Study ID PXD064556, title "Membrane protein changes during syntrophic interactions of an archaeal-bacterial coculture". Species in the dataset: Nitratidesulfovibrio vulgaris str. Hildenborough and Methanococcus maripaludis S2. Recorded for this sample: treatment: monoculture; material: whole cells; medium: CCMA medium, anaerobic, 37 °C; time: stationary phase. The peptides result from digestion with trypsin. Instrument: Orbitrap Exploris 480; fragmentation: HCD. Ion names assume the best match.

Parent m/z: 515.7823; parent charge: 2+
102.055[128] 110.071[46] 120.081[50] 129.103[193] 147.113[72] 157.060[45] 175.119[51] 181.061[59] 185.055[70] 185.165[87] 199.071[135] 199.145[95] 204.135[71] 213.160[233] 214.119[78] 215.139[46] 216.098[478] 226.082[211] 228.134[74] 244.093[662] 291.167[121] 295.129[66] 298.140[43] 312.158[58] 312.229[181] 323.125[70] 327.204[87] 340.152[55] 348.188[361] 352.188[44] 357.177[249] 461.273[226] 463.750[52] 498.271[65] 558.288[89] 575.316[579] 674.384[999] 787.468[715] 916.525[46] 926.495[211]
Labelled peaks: imm(E) at 102.055, y1-H2O+ at 129.103, y1+ at 147.113, int. IV-CO at 185.165, y2+ at 204.135, int. IV at 213.160, int. VN at 214.119, a2+ at 216.098, b2-H2O+ at 226.082, int. NI at 228.134, b2+ at 244.093, y3+ at 291.167, int. IVN at 327.204, b3-NH3+ at 340.152, y4+ at 348.188, b3+ at 357.177, y5+ at 461.273, y6-NH3+ at 558.288, y6+ at 575.316, y7+ at 674.384, y8+ at 787.468
Interpretation: NEIVNIGSGK, 99%
Precursor error: +4.4 ppm
Intensity explained: 80%
Cleavages seen: 8 of 9
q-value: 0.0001
Source protein: UDP-glucose 4-epimerase related (MMP1090, Q6LYA1)
Species: Methanococcus maripaludis
Measured neutral mass: 1029.550 Da
Order taken from the database: N1-E2